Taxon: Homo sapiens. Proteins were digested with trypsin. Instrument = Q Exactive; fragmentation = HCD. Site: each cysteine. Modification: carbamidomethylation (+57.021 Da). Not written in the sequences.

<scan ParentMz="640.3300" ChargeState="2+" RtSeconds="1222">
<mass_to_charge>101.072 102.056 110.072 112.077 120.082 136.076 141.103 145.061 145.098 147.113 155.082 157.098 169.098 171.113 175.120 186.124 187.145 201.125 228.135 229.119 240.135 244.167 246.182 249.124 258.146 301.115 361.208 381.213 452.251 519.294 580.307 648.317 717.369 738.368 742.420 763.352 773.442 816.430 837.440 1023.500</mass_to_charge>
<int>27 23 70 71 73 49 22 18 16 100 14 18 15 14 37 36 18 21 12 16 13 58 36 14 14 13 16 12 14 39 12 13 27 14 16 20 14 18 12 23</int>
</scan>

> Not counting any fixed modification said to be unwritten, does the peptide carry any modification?
No.

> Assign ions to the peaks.
147.113: y1; 246.182: y2; 361.208: y3; 738.368: y6; 837.440: y7; 1023.500: y9; 240.135: b3-NH3; 101.072: a2; 102.056: imm E; 120.082: imm F

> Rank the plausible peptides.
AGKGEVTFEDVK [high, 99%]

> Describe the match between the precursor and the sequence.
By calculation the m/z is 640.3301, which means an error of -0.1 ppm.

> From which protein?
Electrogenic aspartate/glutamate antiporter SLC25A13, mitochondrial (SLC25A13, Q9UJS0), residues 102 to 113.

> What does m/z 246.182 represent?
m/z 246.182 is labelled y2, which refers to the last 2 residues (VK), charge 1+.